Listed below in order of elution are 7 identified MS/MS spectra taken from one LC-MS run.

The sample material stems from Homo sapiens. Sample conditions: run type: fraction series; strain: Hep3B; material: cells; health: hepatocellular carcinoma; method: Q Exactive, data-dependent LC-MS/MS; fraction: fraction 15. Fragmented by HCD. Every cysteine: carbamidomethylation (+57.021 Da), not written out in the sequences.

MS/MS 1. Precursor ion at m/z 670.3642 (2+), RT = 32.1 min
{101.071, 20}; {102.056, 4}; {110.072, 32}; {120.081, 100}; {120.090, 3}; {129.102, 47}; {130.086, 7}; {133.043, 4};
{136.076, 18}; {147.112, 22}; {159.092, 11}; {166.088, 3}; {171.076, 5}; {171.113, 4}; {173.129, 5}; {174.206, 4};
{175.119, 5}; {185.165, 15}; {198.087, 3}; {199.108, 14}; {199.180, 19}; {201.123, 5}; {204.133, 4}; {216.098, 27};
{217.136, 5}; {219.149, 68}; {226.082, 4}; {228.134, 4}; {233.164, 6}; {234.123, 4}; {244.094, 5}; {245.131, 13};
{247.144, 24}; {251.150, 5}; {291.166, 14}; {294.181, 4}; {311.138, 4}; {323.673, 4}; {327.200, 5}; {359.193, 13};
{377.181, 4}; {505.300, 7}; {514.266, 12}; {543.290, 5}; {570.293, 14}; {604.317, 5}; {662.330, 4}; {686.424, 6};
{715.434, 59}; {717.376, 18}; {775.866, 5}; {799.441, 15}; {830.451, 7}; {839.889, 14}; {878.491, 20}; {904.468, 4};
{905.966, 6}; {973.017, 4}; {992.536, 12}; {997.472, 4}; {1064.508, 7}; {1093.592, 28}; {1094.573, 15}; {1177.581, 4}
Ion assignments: 147.11 is y(1); 204.13 is y(2); 291.17 is y(3); 505.30 is y(5); 715.43 is y(7); 878.49 is y(8); 992.54 is y(9); 1093.59 is y(10); 247.14 is b(2); 129.10 is y(1)-H2O; 130.09 is y(1)-NH3; 219.15 is a(2); 173.13 is internal VT-CO; 198.09 is internal TN-H2O; 201.12 is internal VT; 216.10 is internal TN; 359.19 is internal TISG; 120.08 is imm. F; 136.08 is imm. Y
Candidates, best first:
1. FVTNYPLTISGK [high]
Backbone bonds with an ion: 8 of 11
Protein: Medium-chain acyl-CoA ligase ACSF2, mitochondrial (ACSF2, Q96CM8)
Order not shown by the fragments: F1-V2, P6-L7, T8-I9

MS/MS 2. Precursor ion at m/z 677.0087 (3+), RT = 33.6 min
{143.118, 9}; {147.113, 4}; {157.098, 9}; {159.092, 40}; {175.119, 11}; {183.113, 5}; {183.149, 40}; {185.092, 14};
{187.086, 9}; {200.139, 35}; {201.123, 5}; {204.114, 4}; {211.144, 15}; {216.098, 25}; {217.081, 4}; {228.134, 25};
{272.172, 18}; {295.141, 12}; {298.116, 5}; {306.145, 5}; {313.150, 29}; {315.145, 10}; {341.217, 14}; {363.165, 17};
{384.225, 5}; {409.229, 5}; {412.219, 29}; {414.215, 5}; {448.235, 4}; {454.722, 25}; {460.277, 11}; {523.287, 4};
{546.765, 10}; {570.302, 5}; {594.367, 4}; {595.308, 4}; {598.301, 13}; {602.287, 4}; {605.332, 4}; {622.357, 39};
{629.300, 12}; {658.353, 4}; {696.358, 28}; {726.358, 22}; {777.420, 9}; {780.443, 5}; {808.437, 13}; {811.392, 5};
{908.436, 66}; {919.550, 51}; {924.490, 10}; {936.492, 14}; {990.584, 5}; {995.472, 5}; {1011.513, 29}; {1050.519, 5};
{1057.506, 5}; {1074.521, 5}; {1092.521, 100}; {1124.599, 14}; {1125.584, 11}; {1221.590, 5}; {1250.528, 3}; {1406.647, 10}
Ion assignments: 175.12 is y(1); 272.17 is y(2); 409.23 is y(3); 595.31 is y(4); 696.36 is y(5); 811.39 is y(6); 908.44 is y(7); 454.72 is y(7)++; 995.47 is y(8); 1092.52 is y(9); 546.77 is y(9)++; 1406.65 is y(11); 211.14 is b(2); 523.29 is b(5); 622.36 is b(6); 808.44 is b(7); 936.49 is b(8); 1074.52 is y(9)-H2O; 605.33 is b(6)-NH3; 183.15 is a(2); 780.44 is a(7); 157.10 is internal PS-CO; 185.09 is internal PS; 200.14 is internal QV-CO; 216.10 is internal SQ; 217.08 is internal DT; 228.13 is internal QV; 295.14 is internal PSQ-H2O; 313.15 is internal PSQ; 315.15 is internal WQ; 412.22 is internal PSQV; 414.22 is internal QVW; 598.30 is internal PSQVW; 726.36 is internal PSQVWQ; 159.09 is imm. W
Candidates, best first:
1. PLPSQVWQPSPDTWHPR via the M+1 peak [fairly high]
Backbone bonds with an ion: 13 of 16
Protein: Centrosomal protein of 85 kDa (CEP85, Q6P2H3)
Order not shown by the fragments: P1-L2, P3-Q5

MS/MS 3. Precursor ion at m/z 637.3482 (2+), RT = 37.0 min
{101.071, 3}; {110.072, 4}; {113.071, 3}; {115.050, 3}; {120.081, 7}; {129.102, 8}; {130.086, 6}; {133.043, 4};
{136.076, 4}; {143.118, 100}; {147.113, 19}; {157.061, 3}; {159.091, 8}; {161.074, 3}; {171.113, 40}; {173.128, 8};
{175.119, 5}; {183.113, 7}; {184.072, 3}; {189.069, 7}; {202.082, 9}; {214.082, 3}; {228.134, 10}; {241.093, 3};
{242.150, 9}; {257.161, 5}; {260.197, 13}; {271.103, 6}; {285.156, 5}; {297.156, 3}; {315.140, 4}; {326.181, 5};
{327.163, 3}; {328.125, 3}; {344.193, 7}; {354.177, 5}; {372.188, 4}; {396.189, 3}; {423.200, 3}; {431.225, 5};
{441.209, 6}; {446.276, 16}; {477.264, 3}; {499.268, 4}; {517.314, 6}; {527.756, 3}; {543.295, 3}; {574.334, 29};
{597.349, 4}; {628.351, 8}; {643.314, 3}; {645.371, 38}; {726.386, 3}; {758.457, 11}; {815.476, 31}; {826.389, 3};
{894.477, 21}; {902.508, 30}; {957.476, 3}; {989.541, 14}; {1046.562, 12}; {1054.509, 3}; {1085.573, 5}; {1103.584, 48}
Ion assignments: 147.11 is y(1); 260.20 is y(2); 446.28 is y(3); 517.31 is y(4); 574.33 is y(5); 645.37 is y(6); 758.46 is y(7); 815.48 is y(8); 902.51 is y(9); 989.54 is y(10); 1046.56 is y(11); 1103.58 is y(12); 171.11 is b(2); 228.13 is b(3); 285.16 is b(4); 372.19 is b(5); 129.10 is y(1)-H2O; 130.09 is y(1)-NH3; 1085.57 is y(12)-H2O; 543.30 is y(12)-H2O++; 354.18 is b(5)-H2O; 441.21 is b(6)-H2O; 143.12 is a(2); 257.16 is a(4); 344.19 is a(5); 115.05 is internal GG; 184.07 is internal GGS-H2O; 202.08 is internal GGS; 242.15 is internal GLA; 159.09 is imm. W
Candidates, best first:
1. GLGGSSGLAGAWLK [high]
Backbone bonds with an ion: 12 of 13
Protein: Methylated-DNA--protein-cysteine methyltransferase (MGMT, P16455)
Order not shown by the fragments: G1-L2

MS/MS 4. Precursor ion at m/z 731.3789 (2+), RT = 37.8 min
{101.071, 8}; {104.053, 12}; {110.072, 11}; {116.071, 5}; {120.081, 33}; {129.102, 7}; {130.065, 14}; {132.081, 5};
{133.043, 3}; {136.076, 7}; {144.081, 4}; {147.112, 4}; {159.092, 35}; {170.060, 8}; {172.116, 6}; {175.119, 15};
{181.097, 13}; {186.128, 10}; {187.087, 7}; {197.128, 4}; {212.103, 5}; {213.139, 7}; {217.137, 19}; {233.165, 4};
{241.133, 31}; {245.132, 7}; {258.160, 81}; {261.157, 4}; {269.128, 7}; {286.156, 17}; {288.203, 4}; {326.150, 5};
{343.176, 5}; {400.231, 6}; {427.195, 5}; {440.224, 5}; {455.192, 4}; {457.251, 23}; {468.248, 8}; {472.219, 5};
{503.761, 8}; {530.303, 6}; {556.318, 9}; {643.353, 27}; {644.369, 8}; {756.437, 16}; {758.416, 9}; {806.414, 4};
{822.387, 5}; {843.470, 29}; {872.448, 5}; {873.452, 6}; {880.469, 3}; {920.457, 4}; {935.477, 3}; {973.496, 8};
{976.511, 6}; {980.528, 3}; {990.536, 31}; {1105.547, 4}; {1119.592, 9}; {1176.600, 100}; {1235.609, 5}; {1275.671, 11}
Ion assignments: 175.12 is y(1); 400.23 is y(3); 457.25 is y(4); 556.32 is y(5); 643.35 is y(6); 756.44 is y(7); 843.47 is y(8); 990.54 is y(9); 1176.60 is y(11); 1275.67 is y(12); 286.16 is b(2); 343.18 is b(3); 472.22 is b(4); 440.22 is y(4)-NH3; 258.16 is a(2); 101.07 is imm. Q; 120.08 is imm. F; 159.09 is imm. W
Candidates, best first:
1. WVGEFSLSVGPQR [high]
Backbone bonds with an ion: 11 of 12
Protein: 182 kDa tankyrase-1-binding protein (TNKS1BP1, Q9C0C2)
Order not shown by the fragments: P11-Q12

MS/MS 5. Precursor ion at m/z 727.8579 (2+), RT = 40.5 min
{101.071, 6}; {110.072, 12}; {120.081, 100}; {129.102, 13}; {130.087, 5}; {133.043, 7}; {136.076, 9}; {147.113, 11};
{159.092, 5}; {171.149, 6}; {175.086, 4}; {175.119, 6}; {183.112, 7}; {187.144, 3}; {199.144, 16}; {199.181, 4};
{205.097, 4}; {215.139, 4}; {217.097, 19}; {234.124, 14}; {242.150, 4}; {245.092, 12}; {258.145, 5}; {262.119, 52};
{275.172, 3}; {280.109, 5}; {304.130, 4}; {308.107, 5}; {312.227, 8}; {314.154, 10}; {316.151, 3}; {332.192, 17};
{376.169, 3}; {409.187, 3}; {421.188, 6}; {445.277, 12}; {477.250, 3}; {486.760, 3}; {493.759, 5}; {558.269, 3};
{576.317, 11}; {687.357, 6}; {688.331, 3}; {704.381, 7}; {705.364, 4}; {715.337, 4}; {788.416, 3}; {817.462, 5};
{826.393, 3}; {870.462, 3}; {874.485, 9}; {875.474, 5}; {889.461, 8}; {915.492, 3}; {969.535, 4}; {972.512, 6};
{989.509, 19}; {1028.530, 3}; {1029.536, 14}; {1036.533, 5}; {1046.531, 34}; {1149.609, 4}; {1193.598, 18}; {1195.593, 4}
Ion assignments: 147.11 is y(1); 275.17 is y(2); 332.19 is y(3); 445.28 is y(4); 576.32 is y(5); 704.38 is y(6); 817.46 is y(7); 874.49 is y(8); 989.51 is y(9); 1046.53 is y(10); 1193.60 is y(11); 262.12 is b(2); 409.19 is b(3); 129.10 is y(1)-H2O; 130.09 is y(1)-NH3; 258.15 is y(2)-NH3; 245.09 is b(2)-NH3; 234.12 is a(2); 205.10 is internal FG; 242.15 is internal LQ; 101.07 is imm. Q; 120.08 is imm. F
Candidates, best first:
1. FNFGN(deam)GLQMLGQK [high]
Backbone bonds with an ion: 11 of 12
Protein: Fatty acid CoA ligase Acsl3 (ACSL3, O95573)
Order not shown by the fragments: F1-N2
Further peaks fit a co-eluting peptide: VVILGPVADIAMQK/2 at m/z 727.43, with 199.14 is b(2); 312.23 is b(3); 477.25 is y(4); 705.36 is y(6); 1029.54 is y(10)

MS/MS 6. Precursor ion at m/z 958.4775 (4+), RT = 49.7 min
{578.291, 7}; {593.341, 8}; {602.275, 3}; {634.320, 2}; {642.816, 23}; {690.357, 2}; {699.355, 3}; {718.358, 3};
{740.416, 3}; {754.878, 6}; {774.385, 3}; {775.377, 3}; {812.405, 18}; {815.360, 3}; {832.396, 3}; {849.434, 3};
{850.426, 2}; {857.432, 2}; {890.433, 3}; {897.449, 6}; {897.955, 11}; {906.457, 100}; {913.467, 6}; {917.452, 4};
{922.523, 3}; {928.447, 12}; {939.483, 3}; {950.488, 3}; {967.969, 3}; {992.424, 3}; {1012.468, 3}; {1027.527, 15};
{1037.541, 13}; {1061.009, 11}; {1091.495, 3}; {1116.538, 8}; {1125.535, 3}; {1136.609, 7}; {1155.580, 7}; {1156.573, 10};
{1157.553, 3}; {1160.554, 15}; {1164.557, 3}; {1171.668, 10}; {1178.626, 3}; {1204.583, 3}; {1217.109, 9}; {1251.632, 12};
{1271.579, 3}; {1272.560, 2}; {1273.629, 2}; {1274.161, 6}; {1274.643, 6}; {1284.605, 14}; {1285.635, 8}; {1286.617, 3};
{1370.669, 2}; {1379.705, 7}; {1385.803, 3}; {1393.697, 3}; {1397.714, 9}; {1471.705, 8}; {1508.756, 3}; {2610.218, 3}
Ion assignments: 602.28 is y(5); 812.41 is y(7); 913.47 is y(8); 1156.57 is y(10); 1271.58 is y(11); 1370.67 is y(12); 1471.71 is y(13); 939.48 is y(17)++; 1061.01 is y(20)++; 1160.55 is y(22)++; 1217.11 is y(23)++; 1273.63 is y(24)++; 849.43 is y(24)+++; 815.36 is b(8); 928.45 is b(9); 1027.53 is b(10); 1155.58 is b(11); 578.29 is b(11)++; 1284.61 is b(12); 642.82 is b(12)++; 1397.71 is b(13); 699.36 is b(13)++; 1116.54 is y(21)-NH3++; 1393.70 is y(26)-NH3++; 1379.71 is b(13)-H2O; 690.36 is b(13)-H2O++; 967.97 is b(19)-H2O++
Candidates, best first:
1. AAYSGHLDIVQELIAQGADVHAVTVDGWTPLHSACK via the M+1 peak [fairly high]
Backbone bonds with an ion: 16 of 35
Protein: Ankyrin repeat domain-containing protein 49 (ANKRD49, Q8WVL7)
Order not shown by the fragments: A1-D8, A15-Q16, G17-D19, V20-V23, G27-W28, P30-L31, H32-K36

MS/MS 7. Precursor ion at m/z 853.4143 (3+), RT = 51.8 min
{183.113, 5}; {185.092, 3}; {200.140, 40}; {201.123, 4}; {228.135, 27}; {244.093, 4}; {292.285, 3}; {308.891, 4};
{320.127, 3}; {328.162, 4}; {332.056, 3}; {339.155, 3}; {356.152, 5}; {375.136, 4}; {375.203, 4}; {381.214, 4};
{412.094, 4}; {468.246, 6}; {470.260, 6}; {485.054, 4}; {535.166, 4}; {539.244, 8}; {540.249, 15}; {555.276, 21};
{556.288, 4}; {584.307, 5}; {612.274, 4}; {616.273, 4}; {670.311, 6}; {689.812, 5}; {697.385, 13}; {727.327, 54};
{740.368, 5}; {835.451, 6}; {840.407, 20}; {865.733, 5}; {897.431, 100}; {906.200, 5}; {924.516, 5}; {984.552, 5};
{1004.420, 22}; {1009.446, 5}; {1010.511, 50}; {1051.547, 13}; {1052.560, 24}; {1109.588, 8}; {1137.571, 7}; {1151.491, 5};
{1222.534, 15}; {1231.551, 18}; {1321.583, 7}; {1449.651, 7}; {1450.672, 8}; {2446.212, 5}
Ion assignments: 381.21 is y(3); 468.25 is y(4); 555.28 is y(5); 670.31 is y(6); 727.33 is y(7); 840.41 is y(8); 897.43 is y(9); 1010.51 is y(10); 1109.59 is y(11); 228.14 is b(2); 584.31 is b(6); 697.39 is b(7); 1231.55 is b(11); 1449.65 is b(13); 201.12 is y(2)-NH3; 200.14 is a(2); 185.09 is internal PS; 375.14 is internal QMD; 470.26 is internal PSTAL; 535.17 is internal CQMD
Candidates, best first:
1. NLPSTALCQMDFAVLGLGDSSYAK [high]
Backbone bonds with an ion: 13 of 23
Protein: NADPH-dependent diflavin oxidoreductase 1 (NDOR1, Q9UHB4)
Order not shown by the fragments: N1-L2, P3-A6, C8-D11, F12-A13, Y22-K24